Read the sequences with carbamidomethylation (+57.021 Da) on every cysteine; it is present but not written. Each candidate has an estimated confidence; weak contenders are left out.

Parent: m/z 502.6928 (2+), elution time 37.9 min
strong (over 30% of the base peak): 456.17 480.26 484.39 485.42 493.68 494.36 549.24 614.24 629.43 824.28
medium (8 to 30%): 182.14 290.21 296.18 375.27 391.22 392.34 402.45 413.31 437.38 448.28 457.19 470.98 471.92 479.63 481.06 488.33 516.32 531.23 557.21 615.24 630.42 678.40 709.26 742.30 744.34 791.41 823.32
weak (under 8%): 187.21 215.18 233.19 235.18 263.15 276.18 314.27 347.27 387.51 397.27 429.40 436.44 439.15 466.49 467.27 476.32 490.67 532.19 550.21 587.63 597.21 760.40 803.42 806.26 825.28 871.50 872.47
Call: DFQGTCNY, high, 99%
Chemical formula: C42H57N11O16S | Calculated monoisotopic mass: 1003.3705 Da | Error: +0.5 ppm | Explained intensity: 38% | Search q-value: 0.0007 | Measured neutral mass: 1003.371 Da | Order taken from the database: D1-F2
Annotation:
182.14  y1
235.18  a2
263.15  b2
296.18  y2
391.22  b3
439.15  y3-NH3
448.28  b4
456.17  y3
457.19  y3 isotope
493.68  parent-H2O++
531.23  b5-H2O
549.24  b5
550.21  b5 isotope
557.21  y4
597.21  y5-NH3
614.24  y5
615.24  y5 isotope
709.26  b6
742.30  y6
806.26  b7-NH3
823.32  b7

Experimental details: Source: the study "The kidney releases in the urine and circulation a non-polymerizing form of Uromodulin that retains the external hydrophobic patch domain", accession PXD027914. Sample: Homo sapiens. Recorded for this sample: method: Orbitrap Fusion Lumos, chymotrypsin digest, CID. Digestion: chymotrypsin. Tandem mass spectra were obtained by CID. MS2 resolution: low (0.5 m/z tolerance).